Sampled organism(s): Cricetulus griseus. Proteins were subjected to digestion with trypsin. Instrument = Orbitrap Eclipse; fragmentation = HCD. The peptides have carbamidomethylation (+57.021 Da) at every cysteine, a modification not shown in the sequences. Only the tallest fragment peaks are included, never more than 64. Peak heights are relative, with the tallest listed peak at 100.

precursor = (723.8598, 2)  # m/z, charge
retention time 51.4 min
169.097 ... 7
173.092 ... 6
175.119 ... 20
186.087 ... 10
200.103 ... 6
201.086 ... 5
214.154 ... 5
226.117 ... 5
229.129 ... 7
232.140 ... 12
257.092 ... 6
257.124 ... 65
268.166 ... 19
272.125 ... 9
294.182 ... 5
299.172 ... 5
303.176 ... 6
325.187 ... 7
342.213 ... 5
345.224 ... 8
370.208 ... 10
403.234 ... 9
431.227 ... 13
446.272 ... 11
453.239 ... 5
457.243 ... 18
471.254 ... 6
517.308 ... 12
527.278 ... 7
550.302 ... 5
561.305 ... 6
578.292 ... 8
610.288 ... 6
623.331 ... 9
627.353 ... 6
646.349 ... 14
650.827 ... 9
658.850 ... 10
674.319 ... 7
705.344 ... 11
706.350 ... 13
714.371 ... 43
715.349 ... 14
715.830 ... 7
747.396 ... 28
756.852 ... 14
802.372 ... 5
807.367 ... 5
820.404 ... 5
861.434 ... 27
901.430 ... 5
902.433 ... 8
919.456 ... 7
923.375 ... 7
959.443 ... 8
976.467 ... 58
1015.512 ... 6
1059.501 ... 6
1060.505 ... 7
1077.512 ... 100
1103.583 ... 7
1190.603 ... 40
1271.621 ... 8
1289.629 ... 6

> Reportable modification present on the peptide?
Modifications to report: none.

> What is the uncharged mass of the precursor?
That works out to 1445.705 Da: (m/z − 1.00728) × 2.

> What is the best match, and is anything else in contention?
- AGQLTDNTEATLGR (confidence 0.99)

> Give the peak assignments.
1077.512: y10+, 257.124: b3+, 976.467: y9+, 1190.603: y11+, 747.396: y7+, 861.434: y8+, 175.119: y1+, 646.349: y6+, 715.349: precursor-NH3++, 431.227: y8++, 517.308: y5+, 232.140: y2+, 446.272: y4+, 186.087: internal GQ, 370.208: b4+, 650.827: y12-H2O++, 345.224: y3+, 959.443: y9-NH3+, 229.129: a3+, 1060.505: y10-H2O+ 13C, 1059.501: y10-H2O+, 471.254: b5+, 173.092: internal AT, 299.172: internal GQL, 342.213: a4+, 453.239: b5-H2O+, 201.086: internal EA

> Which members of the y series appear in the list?
y1, y2, y3, y4, y5, y6, y7, y8, y9, y10 and y11.

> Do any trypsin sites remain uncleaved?
None present.

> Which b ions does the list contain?
b3, b4 and b5.

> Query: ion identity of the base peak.
mz=1077.512; ion=y10+; description=the last 10 residues (TDNTEATLGR), charge 1+